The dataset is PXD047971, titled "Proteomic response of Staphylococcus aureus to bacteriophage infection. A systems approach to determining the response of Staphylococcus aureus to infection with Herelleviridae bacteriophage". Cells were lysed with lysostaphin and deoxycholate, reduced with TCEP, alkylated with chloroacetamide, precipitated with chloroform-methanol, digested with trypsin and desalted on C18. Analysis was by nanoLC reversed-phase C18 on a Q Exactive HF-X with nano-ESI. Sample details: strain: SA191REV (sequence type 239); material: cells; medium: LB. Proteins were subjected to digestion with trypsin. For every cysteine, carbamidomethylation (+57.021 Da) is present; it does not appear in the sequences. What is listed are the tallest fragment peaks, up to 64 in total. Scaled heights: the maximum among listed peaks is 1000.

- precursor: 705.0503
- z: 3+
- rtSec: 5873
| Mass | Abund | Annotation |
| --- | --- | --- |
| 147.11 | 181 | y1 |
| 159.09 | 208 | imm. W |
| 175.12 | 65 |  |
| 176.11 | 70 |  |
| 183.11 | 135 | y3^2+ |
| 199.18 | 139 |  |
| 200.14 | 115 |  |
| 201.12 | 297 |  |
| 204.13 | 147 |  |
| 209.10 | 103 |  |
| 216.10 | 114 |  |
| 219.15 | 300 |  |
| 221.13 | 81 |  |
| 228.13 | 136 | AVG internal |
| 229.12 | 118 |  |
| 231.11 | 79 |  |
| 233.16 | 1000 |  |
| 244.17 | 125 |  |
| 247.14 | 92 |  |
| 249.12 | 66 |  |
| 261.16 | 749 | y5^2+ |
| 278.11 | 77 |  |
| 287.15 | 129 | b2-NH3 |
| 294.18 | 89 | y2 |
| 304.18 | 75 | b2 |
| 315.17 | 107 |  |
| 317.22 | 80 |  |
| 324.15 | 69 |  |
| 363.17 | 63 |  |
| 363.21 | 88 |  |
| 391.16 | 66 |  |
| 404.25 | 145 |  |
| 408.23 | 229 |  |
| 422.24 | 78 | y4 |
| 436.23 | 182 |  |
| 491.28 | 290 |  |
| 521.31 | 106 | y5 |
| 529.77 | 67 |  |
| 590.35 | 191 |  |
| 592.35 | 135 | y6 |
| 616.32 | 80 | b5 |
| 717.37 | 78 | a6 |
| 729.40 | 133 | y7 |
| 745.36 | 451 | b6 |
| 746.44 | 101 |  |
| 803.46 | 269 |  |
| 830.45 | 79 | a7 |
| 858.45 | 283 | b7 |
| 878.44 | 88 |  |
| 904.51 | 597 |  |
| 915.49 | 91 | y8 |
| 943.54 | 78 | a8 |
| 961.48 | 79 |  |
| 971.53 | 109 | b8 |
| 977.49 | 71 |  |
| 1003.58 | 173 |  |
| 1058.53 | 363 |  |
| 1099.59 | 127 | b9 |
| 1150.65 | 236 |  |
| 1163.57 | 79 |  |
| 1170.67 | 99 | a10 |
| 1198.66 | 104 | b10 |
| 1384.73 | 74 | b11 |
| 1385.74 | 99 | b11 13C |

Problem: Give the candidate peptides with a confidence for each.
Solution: FRPSQEIIQVWHAVGAFK - 99%
Likely interfering peptide: FIFVTGGVVSSLGK [z=2] - y2 204.13, y3 317.22, y4 404.25, b3 408.23, y5 491.28, y6 590.35, y8 746.44, y9 803.46, y10 904.51, y11 1003.58, y12 1150.65